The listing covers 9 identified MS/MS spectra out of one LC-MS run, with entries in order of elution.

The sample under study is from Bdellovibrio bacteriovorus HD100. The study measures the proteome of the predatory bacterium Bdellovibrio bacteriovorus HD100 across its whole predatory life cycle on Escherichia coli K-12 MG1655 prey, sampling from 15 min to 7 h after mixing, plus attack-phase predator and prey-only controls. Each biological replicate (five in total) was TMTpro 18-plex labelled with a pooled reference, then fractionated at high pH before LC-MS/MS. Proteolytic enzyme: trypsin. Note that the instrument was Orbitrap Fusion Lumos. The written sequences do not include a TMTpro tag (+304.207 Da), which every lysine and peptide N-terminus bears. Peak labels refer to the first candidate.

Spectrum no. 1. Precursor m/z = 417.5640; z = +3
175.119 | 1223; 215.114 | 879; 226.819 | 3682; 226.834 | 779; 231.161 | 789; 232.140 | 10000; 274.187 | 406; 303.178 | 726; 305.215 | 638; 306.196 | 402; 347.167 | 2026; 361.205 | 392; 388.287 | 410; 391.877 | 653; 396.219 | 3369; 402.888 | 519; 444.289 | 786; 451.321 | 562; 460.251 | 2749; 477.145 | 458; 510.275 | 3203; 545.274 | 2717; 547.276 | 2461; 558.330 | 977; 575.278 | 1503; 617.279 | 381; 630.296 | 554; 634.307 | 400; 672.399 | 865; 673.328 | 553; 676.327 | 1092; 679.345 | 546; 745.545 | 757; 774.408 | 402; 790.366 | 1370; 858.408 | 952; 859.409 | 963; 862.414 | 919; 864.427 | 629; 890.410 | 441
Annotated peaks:
175.119 y1 +R
232.140 y2 +G
347.167 y3 +D
460.251 y4 +L
575.278 y5 +D
676.327 y6 +T
790.366 y7 +N
231.161 b1²⁺ +R
396.219 b4²⁺ +NTD
510.275 b6²⁺ +LD
215.114 y2-NH3
558.330 b2-NH3
774.408 b4-NH3
305.215 whole tag
Sequences that fit:
#1 RNTDLDGR: 0.99
Modified residues: only the fixed ones; Intensity explained: 57%; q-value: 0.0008; Protein match: Shikimate synthase (aroK, Q6MHP6); Stretches of unproven order: none

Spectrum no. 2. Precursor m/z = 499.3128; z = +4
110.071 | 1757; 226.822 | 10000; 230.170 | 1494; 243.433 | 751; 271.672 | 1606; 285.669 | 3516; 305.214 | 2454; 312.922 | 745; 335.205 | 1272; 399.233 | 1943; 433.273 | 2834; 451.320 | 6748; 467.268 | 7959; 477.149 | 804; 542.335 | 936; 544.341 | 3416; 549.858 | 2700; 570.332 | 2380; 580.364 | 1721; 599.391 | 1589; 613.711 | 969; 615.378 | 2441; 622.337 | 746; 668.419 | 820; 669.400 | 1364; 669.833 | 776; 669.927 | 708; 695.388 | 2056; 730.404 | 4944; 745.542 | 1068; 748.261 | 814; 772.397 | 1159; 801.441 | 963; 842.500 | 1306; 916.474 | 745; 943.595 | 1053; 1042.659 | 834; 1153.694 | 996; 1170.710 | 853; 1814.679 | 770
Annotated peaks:
451.320 y1 +K
549.858 y4²⁺ +SQK
599.391 y5²⁺ +V
433.273 b1 +Q
570.332 b2 +H
285.669 b2²⁺
669.400 b3 +V
335.205 b3²⁺
399.233 b4²⁺ +Q
542.335 a2
110.071 Imm-H
305.214 whole tag
Sequences that fit:
#1 QHVQVSQKK: 0.99
Modified residues: only the fixed ones; Intensity explained: 36%; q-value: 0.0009; Protein match: Hypothetical abductin-like protein (Bd0416, Q6MQP4); Stretches of unproven order: S6-K8

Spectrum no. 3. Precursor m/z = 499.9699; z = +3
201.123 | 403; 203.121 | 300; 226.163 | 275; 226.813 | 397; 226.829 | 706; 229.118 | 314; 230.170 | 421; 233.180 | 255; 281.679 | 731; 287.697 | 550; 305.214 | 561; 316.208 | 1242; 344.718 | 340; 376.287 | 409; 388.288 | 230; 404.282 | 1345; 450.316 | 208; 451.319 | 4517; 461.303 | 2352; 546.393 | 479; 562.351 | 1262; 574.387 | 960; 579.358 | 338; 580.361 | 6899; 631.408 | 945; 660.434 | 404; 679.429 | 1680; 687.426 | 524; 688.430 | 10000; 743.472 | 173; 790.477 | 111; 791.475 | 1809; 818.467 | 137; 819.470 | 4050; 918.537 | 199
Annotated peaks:
451.319 y1 +K
226.163 y1²⁺
580.361 y2 +E
679.429 y3 +V
404.282 b1 +V
461.303 b2 +G
574.387 b3 +L
631.408 b4 +G
688.430 b5 +G
819.470 b6 +M
918.537 b7 +V
562.351 y2-H2O
281.679 y2-H2O²⁺
376.287 a1
546.393 a3
660.434 a5
791.475 a6
201.123 internal VE-CO
229.118 internal VE
305.214 whole tag
Sequences that fit:
#1 VGLGGMVEK: 0.99
Modified residues: only the fixed ones; Intensity explained: 87%; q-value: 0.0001; Protein match: Glutamate-1-semialdehyde 2,1-aminomutase (hemL, Q6MHT9); Stretches of unproven order: none

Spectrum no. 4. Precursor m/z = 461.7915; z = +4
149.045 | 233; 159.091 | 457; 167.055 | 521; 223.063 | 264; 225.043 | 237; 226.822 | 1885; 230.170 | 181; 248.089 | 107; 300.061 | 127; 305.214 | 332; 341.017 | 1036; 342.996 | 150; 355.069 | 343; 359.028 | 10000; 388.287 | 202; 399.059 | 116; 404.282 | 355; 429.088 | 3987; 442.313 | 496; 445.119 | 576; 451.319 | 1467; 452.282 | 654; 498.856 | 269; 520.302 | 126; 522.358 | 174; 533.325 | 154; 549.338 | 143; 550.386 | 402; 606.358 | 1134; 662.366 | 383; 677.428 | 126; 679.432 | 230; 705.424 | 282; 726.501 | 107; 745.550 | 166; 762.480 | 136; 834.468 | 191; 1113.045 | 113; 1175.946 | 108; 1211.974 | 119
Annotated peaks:
451.319 y1 +K
442.313 y2²⁺ +K
498.856 y3²⁺ +I
404.282 b1 +V
533.325 b2 +E
662.366 b3 +E
159.091 Imm-W
305.214 whole tag
Sequences that fit:
#1 VEEWIKK: 0.90
Modified residues: only the fixed ones; Intensity explained: 14%; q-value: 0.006; Protein match: Small ribosomal subunit protein bS16 (rpsP, P62227); Stretches of unproven order: none

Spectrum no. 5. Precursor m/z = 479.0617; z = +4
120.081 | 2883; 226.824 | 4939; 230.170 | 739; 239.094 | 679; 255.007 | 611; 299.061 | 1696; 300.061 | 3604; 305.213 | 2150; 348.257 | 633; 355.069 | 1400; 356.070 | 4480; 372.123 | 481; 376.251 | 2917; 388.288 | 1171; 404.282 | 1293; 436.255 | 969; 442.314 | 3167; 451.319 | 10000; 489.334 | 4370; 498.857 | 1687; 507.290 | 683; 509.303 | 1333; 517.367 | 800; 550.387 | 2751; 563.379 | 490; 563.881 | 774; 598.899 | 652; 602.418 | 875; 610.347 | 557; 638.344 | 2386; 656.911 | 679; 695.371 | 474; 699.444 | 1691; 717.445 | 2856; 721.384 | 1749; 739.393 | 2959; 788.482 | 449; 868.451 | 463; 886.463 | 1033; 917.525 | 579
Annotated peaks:
451.319 y1 +K
442.314 y2²⁺ +K
498.857 y3²⁺ +L
563.379 y4²⁺ +E
598.899 y5²⁺ +A
376.251 b1 +A
489.334 b2 +L
602.418 b3 +L
717.445 b4 +D
788.482 b5 +A
917.525 b6 +E
348.257 a1
305.213 whole tag
Sequences that fit:
#1 ALLDAELKK: 0.99
Modified residues: only the fixed ones; Intensity explained: 42%; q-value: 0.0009; Protein match: Transcription elongation factor GreA (greA, Q6ML22); Stretches of unproven order: none

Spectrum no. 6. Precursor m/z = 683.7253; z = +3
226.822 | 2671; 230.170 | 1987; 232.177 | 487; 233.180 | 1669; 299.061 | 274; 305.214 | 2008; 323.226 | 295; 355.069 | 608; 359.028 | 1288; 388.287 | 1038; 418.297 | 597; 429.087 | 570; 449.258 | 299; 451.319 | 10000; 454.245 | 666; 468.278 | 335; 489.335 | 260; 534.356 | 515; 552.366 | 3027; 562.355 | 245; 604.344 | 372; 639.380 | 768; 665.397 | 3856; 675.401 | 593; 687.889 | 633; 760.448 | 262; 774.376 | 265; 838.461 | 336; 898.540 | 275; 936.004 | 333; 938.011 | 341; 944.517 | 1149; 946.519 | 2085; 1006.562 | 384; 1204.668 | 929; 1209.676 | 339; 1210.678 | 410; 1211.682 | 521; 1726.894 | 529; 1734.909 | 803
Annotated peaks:
687.889 y8²⁺
418.297 b1 +L
489.335 b2 +A
675.401 b4 +AD
838.461 b5 +Y
305.214 whole tag
Sequences that fit:
#1 LAADYFSEQLKR: 0.90
Modified residues: only the fixed ones; Intensity explained: 10%; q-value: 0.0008; Protein match: DNA primase (dnaG, Q6MR58); Stretches of unproven order: A3-D4, F6-R12

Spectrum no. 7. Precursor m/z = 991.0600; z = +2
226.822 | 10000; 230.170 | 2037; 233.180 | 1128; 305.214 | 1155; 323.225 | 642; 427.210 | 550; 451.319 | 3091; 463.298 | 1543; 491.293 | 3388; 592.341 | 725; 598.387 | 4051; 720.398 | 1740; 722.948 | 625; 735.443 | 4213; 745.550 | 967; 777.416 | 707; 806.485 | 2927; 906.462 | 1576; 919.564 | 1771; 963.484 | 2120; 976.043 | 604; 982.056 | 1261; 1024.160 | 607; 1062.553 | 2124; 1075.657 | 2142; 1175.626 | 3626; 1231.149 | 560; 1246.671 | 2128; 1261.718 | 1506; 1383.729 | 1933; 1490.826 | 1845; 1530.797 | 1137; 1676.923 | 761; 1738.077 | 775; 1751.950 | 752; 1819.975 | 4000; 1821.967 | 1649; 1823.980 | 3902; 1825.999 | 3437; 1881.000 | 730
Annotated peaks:
451.319 y1 +K
598.387 y2 +F
735.443 y3 +H
806.485 y4 +A
919.564 y5 +I
1075.657 y7 +GV
1261.718 y9 +GE
1490.826 y11 +TQ
491.293 b1 +W
592.341 b2 +T
720.398 b3 +Q
777.416 b4 +G
906.462 b5 +E
963.484 b6 +G
1062.553 b7 +V
1175.626 b8 +I
1246.671 b9 +A
1383.729 b10 +H
1530.797 b11 +F
463.298 a1
982.056 parent-H2O²⁺
305.214 whole tag
Sequences that fit:
#1 WTQGEGVIAHFK: 0.99
Modified residues: only the fixed ones; Intensity explained: 58%; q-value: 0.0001; Protein match: Cytochrome c domain-containing protein (Bd0284, Q6MR17); Stretches of unproven order: none

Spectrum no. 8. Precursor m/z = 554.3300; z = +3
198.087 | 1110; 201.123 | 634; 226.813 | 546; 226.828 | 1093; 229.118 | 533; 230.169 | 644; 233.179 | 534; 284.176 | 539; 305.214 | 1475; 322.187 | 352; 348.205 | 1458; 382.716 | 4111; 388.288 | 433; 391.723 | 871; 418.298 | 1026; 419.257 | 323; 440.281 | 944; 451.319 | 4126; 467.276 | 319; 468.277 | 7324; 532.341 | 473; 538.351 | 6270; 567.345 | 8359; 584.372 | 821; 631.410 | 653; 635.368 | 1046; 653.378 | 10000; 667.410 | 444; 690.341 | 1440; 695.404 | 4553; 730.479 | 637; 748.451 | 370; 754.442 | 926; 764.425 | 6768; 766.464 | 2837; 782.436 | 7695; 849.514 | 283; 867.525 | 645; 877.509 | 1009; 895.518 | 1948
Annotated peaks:
451.319 y1 +K
538.351 y2 +S
653.378 y3 +D
766.464 y4 +I
440.281 y5²⁺ +L
468.277 b1 +Y
567.345 b2 +V
695.404 b3 +Q
782.436 b4 +S
895.518 b5 +L
635.368 y3-H2O
748.451 y4-H2O
764.425 b4-H2O
877.509 b5-H2O
667.410 a3
754.442 a4
867.525 a5
201.123 internal SL
229.118 internal ID
305.214 whole tag
Sequences that fit:
#1 YVQSLIDSK: 0.99
Modified residues: only the fixed ones; Intensity explained: 79%; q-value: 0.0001; Protein match: DUF2799 domain-containing protein (Bd3567, Q6MHH7); Stretches of unproven order: none

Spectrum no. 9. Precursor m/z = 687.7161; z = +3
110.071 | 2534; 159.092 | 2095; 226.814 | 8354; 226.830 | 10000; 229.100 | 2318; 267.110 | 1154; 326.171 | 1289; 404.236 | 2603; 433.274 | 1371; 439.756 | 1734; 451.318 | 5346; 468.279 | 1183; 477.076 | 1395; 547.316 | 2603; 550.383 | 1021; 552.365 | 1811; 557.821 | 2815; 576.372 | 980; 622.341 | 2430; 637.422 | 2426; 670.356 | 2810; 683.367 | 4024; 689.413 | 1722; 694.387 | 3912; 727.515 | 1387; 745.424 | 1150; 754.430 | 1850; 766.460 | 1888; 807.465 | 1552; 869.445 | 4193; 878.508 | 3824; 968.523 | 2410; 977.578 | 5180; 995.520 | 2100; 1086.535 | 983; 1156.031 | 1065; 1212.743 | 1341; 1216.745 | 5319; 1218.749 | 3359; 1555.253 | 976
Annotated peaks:
451.318 y1 +K
550.383 y2 +V
637.422 y3 +S
766.460 y4 +E
433.274 y5²⁺ +V
547.316 y7²⁺ +PM
468.279 b1 +Y
683.367 b3 +SQ
869.445 b4 +W
968.523 b5 +V
159.092 Imm-W
Sequences that fit:
#1 YSQWVPMVESVK: 0.99
Modified residues: only the fixed ones; Intensity explained: 27%; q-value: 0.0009; Protein match: Uncharacterized protein (Bd2364, Q6MKM4); Stretches of unproven order: S2-Q3, P6-M7